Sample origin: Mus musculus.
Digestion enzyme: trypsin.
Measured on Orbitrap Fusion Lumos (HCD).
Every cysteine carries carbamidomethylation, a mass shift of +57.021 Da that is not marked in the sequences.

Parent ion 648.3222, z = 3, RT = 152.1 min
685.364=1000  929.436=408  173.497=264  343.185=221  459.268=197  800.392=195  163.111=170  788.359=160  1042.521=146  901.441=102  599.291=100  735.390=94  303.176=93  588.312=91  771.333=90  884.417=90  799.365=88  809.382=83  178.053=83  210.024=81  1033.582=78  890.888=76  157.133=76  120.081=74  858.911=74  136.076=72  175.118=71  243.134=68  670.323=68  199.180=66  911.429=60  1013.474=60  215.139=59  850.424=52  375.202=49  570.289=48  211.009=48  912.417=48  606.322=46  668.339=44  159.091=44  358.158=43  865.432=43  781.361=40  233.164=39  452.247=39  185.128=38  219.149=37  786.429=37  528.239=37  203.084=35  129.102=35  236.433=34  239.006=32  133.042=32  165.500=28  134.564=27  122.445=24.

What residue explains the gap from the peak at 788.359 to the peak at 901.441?
Spacing 113.082 -> leucine or isoleucine (L/I), residue mass 113.084.

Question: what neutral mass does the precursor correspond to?
Using (m/z − 1.00728) × 3, the mass is 1941.945 Da.

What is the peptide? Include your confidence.
WASSLENLLEDPEGVQR
P(correct): 0.99

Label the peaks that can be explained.
y1+ = 175.118; y2+ = 303.176; y4+ = 459.268; y5+ = 588.312; y6+ = 685.364; y6++ = 343.185; y7+ = 800.392; y8+ = 929.436; y9+ = 1042.521; b7+ = 788.359; b8+ = 901.441; y6-NH3+ = 668.339; y8-H2O+ = 911.429; y8-NH3+ = 912.417; b7-NH3+ = 771.333; b8-NH3+ = 884.417; internal LE-CO = 215.139; internal LE = 243.134; imm. W = 159.091

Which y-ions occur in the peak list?
y1, y2, y4, y5, y6, y7, y8 and y9.

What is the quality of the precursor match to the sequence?
Compared with the calculated m/z (648.3217), the error amounts to +0.8 ppm.

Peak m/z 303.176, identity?
m/z: 303.176 | Ion: y2+ | Description: the last 2 residues (QR), charge 1+